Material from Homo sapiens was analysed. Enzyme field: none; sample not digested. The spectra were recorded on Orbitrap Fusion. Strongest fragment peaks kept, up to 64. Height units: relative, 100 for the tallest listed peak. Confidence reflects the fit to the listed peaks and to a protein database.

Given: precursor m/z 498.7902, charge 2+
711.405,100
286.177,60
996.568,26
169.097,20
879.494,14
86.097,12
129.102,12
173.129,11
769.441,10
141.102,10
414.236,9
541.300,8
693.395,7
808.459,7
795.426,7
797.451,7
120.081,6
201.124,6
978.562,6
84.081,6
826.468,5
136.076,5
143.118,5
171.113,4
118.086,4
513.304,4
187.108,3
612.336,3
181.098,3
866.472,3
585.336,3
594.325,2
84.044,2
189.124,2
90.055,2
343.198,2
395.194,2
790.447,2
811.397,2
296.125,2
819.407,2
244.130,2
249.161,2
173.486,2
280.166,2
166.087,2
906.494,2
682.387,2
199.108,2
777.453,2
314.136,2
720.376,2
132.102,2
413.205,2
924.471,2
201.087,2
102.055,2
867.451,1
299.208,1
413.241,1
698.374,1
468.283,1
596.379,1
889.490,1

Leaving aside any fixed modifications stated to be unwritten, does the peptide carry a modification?
No reportable modification.

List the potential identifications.
- GLKDPTVPAV	0.99

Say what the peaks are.
y1 +V	118.086
y2 +A	189.124
y3 +P	286.177
y7	698.374
y8 +K	826.468
b2 +GL	171.113
b3 +K	299.208
b4 +D	414.236
b6 +PT	612.336
b7 +V	711.405
b8 +P	808.459
b9 +A	879.494
y5-H2O	468.283
b6-H2O	594.325
b7-H2O	693.395
b8-H2O	790.447
a2	143.118
precursor	996.568
int. PA-CO	141.102
int. PA	169.097
int. TV-CO	173.129
int. PT-H2O	181.098
int. PT	199.108
int. TV	201.124
int. KD	244.130
int. DPT-H2O	296.125
int. DPT	314.136
int. DPTV	413.205
immonium K-NH3	84.081
immonium L/I	86.097

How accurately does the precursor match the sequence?
We calculate m/z 498.7898, so the error is +0.7 ppm.

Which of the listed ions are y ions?
y1, y2, y3, y7 and y8.